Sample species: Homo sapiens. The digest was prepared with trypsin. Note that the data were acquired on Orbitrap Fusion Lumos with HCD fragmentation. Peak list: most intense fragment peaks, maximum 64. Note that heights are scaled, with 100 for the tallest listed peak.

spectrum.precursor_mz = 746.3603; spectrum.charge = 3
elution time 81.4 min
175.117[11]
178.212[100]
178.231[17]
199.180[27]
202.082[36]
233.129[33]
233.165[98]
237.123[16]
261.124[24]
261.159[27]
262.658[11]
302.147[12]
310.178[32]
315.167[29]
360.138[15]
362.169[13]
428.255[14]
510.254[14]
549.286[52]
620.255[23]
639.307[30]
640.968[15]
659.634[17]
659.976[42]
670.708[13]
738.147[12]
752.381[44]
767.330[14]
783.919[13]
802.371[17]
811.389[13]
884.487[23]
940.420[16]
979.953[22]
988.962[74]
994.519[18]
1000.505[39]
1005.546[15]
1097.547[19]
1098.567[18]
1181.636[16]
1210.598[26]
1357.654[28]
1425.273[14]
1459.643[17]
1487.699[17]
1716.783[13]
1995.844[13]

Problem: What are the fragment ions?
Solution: 310.178 [y2 +YK], 510.254 [y4 +AE], 639.307 [y5 +E], 752.381 [y6 +L], 994.519 [y7 +K[GG]], 1210.598 [y9 +SE], 1357.654 [y10 +F], 1716.783 [y13 +TEE], 940.420 [y14²⁺ +Y], 988.962 [y15²⁺ +P], 261.159 [b2 +FI], 979.953 [y15-H2O²⁺], 233.165 [a2], 360.138 [internal TEE], 362.169 [internal PYT], 620.255 [internal PYTEE]

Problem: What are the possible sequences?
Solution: FIPYTEEFSEK[GG]LEAEYK
Probability: 99%
Also possible: none

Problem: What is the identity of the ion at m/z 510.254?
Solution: The peak at m/z 510.254 is the ion y4, which here means the last 4 residues (AEYK), charge 1+.

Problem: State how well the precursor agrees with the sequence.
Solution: The deviation from the calculated m/z of 746.3598 is +0.7 ppm.

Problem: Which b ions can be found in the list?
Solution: b2.

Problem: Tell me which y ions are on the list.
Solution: y2, y4, y5, y6, y7, y9, y10, y13, y14 and y15.